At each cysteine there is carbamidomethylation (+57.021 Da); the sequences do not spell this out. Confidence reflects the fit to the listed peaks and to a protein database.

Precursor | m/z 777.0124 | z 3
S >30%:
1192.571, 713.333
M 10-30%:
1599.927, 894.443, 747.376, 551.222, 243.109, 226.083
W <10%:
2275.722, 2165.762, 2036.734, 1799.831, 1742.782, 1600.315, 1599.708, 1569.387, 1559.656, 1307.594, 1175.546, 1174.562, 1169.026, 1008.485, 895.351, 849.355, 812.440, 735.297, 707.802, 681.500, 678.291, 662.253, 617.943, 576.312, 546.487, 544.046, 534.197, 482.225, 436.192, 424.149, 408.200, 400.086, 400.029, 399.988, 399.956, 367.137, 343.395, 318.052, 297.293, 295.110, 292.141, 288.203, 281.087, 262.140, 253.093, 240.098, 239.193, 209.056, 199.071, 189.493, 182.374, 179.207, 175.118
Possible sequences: {"NQSEQPSNHDPSNFGNNSVTR": "90%"}
PTMs: none | Calculated mass: 2328.0115 Da | Share of listed intensity explained: 60% | Bond coverage: 9 of 20 | Neutral mass: 2328.015 Da | Order not fixed by the main ion series: N1-Q2, S3-Q5, P6-H9, P11-S12, G15-N16, N17-T20
What each peak is:
* 175.12 = y1
* 226.08 = b2-17
* 243.11 = b2
* 253.09 = internal-HD
* 367.14 = internal-NHD
* 436.19 = internal-PSNH
* 551.22 = internal-PSNHD
* 576.31 = y5
* 747.38 = y7
* 894.44 = y8
* 1008.49 = y9
* 1174.56 = y11-18
* 1175.55 = y11-17
* 1192.57 = y11
* 1307.59 = y12
* 1742.78 = y16

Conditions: Sample: Schistosoma mansoni. Experimental condition: material: esophageal fragment; time: adult, 45 days after mouse infection. The proteins were cleaved with trypsin.